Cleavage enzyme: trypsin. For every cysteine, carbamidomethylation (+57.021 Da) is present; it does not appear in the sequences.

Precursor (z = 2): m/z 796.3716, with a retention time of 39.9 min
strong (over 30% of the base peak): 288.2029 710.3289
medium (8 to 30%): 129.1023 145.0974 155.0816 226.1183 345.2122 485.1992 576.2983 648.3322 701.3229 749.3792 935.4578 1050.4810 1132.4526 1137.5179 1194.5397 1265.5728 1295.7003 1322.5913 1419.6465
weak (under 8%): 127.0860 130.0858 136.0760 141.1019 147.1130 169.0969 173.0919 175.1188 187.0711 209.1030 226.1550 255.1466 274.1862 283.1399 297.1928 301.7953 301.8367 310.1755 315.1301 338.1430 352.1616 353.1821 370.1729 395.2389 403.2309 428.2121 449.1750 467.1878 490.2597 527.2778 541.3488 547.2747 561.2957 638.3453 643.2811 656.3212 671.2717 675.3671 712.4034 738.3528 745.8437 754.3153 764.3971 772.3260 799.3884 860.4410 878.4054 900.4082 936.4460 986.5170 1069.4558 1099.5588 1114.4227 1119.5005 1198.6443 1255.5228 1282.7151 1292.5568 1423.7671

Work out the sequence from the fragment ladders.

The precursor is at m/z 796.3716, its charge is 2+, and its neutral mass is 1590.729 Da.

The y series goes from the C-terminus, and its starting value is water plus a proton (19.018):
y1 175.1188: +156.1010 = R
y2 288.2029: +113.0841 = L/I
y3 403.2309: +115.0280 = D
y4 490.2597: +87.0288 = S
y5 561.2957: +71.0360 = A
y6 648.3322: +87.0365 = S
y7 749.3792: +101.0470 = T
y8 935.4578: +186.0786 = W
y9 1050.4810: +115.0232 = D
y10 1137.5179: +87.0369 = S
y11 1194.5397: +57.0218 = G
y12 1265.5728: +71.0331 = A
y13 1322.5913: +57.0185 = G
y14 1419.6465: +97.0552 = P
Last y ion to whole peptide (MH+): 172.09 = a gap that may be A + T (this step gives no order)

Putting the steps together: <gap 172.09>PGAGSDWTSASDLR. This is not a full sequence. Any L could be I.

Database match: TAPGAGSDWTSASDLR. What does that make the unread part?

TA accounts for the 172.09 gap (calc. 172.085).
Its calculated mass is 1590.727 Da, and the precursor gives 1590.729.

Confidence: 0.99
Ions assigned: {"175.1188": "y1", "288.2029": "y2", "403.2309": "y3", "490.2597": "y4", "561.2957": "y5", "648.3322": "y6", "749.3792": "y7", "935.4578": "y8", "1050.4810": "y9", "1137.5179": "y10", "1194.5397": "y11", "1265.5728": "y12", "1322.5913": "y13", "1419.6465": "y14", "710.3289": "y14^2+", "745.8437": "y15^2+", "173.0919": "b2", "1119.5005": "y10-H2O", "701.3229": "y14-H2O^2+", "155.0816": "b2-H2O", "145.0974": "a2", "226.1183": "int APG", "283.1399": "int PGAG", "370.1729": "int PGAGS", "485.1992": "int PGAGSD"}
Likely also present: APKPVGQYITNIYK [z=2] - y1 147.1130, b2 169.0969, b3 297.1928, y2 310.1755, y10 1198.6443, b12 1282.7151, y11 1295.7003